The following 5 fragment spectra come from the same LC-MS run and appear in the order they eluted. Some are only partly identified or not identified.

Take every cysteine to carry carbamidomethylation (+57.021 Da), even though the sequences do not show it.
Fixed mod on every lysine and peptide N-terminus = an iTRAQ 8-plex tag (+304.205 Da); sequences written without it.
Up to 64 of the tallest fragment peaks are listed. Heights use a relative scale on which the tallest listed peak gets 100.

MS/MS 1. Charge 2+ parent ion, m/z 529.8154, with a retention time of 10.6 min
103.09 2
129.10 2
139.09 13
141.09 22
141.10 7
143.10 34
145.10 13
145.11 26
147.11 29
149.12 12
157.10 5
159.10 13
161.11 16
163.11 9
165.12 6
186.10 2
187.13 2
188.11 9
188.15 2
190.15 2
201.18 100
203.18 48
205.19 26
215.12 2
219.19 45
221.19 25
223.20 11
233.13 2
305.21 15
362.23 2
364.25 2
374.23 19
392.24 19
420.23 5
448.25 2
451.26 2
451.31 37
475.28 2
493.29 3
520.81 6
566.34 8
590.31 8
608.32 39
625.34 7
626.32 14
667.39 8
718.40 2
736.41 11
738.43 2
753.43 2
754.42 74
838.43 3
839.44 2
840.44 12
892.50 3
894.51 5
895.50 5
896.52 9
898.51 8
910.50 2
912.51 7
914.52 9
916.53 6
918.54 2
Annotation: no ion series assigned
Leading candidate: no peptide assigned

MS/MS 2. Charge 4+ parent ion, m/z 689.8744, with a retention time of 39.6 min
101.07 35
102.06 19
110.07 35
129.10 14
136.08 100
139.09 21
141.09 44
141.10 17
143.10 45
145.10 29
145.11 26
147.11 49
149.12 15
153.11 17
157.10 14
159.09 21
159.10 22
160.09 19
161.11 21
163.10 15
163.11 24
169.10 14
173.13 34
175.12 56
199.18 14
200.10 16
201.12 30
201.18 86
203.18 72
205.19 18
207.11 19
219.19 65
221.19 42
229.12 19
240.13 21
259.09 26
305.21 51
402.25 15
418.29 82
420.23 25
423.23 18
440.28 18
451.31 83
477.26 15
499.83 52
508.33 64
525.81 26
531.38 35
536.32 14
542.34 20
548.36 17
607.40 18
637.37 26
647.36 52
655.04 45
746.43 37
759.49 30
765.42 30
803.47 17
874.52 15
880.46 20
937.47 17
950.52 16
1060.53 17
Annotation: no ion series assigned
Leading candidate: unassigned

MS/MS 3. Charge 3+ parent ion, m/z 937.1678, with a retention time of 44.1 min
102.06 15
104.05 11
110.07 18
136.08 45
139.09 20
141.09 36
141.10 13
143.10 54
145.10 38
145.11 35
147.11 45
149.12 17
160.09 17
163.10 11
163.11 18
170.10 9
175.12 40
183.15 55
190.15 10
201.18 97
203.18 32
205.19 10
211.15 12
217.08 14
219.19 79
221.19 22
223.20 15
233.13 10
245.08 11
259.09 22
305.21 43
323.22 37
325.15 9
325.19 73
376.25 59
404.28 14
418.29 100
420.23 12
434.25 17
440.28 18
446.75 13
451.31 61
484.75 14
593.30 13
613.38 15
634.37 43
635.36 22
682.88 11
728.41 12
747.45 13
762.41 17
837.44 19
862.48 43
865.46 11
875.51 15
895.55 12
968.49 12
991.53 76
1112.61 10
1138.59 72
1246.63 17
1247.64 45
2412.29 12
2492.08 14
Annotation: no ion series assigned
Leading candidate: none found

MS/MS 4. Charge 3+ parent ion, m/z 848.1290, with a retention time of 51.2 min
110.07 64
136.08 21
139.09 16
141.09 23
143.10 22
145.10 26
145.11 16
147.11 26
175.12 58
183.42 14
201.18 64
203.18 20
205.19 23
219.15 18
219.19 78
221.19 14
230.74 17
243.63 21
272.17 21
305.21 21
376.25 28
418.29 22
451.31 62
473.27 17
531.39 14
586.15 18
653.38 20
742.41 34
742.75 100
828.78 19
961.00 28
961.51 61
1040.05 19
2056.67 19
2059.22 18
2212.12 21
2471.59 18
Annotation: no ion series assigned
Leading candidate: none found

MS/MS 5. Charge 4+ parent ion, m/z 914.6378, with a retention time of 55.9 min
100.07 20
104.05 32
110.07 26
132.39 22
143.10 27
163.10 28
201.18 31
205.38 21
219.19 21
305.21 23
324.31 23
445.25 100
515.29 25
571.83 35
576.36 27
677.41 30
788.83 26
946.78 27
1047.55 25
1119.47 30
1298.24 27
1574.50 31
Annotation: no ion series assigned
Leading candidate: unknown

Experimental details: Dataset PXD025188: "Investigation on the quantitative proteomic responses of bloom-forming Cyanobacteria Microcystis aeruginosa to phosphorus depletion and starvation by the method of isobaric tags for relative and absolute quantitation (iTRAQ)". Source species: Microcystis aeruginosa. The sample: strain: FACHB-905; material: cells; medium: BG-11 with varied phosphorus; time: 7 days; mixed conditions: phosphorus 5.4 mg/L (2 replicates), 0.054 mg/L (3 replicates), 0 mg/L (3 replicates); fraction: SCX fraction 10. The peptides result from digestion with trypsin. Instrument: Q Exactive HF; fragmentation: HCD.